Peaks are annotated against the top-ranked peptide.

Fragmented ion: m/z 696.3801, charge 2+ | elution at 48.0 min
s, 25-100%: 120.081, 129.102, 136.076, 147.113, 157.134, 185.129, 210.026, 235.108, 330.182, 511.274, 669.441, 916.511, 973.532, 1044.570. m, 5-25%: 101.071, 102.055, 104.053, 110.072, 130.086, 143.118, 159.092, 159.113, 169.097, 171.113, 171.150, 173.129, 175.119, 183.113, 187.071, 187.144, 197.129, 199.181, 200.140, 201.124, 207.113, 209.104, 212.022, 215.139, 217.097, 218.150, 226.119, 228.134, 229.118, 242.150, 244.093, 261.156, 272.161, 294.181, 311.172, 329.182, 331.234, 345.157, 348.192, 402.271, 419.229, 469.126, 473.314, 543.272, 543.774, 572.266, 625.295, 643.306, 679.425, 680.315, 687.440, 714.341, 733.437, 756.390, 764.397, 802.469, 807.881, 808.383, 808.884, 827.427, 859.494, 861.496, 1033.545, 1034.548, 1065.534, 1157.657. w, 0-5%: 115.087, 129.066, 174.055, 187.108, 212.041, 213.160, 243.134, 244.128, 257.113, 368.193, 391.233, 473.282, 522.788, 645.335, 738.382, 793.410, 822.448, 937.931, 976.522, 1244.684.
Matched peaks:
- y(11), 973.532
- y(12), 1044.570
- F immonium, 120.081
- b(3)-H2O, 330.182
- b(2), 235.108
- internal-IA-CO, 157.134
- y(1)-H2O, 129.102
- internal-IA, 185.129
- y(10), 916.511
- y(1), 147.113
- a(2), 207.113
- y(2), 218.150
- b(3), 348.192
- y(4), 402.271
- b(2)-H2O, 217.097
- y(2)-NH3, 201.124
- internal-SIA, 272.161
- y(3), 331.234
- y(1)-NH3, 130.086
- y(7), 687.440
- internal-IAG, 242.150
- y(9), 859.494
- internal-TL, 215.139
- internal-AG-CO, 101.071
- y(2)-H2O, 200.140
- internal-TL-CO, 187.144
- b(4), 419.229
- y(13), 1157.657
- internal-TL-H2O, 197.129
- internal-SIAG, 329.182
- y(8), 802.469
- internal-AG, 129.066
- y(12)++, 522.788
- a(4), 391.233
- y(14), 1244.684
Best hit: FSIAGGGDTLAAIAK
Reliability: firm
Close rivals: -
Elemental formula: C62H102N16O20
Calculated mass: 1390.7456 Da
Explained intensity: 56%
Bond coverage: 12 of 14
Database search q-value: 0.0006
Specificity: one end was not made by the enzyme
Order taken from the database: T9-A11

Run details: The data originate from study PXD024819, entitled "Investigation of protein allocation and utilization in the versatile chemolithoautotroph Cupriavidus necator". The sample was sourced from Cupriavidus necator H16. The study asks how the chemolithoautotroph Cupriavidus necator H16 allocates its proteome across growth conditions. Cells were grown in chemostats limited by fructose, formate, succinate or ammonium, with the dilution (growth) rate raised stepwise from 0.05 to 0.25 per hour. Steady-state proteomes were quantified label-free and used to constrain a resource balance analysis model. Conditions of this sample: strain: H16 (DSM 428); genome: GCA_000009285.2; material: whole cells; setting: chemostat steady state; medium: minimal medium, ammonium limitation (fructose carbon source); dilution rate: 0.25 per hour. Enzyme used for proteolysis: trypsin. Instrument used: Q Exactive HF. Fragmentation used: HCD.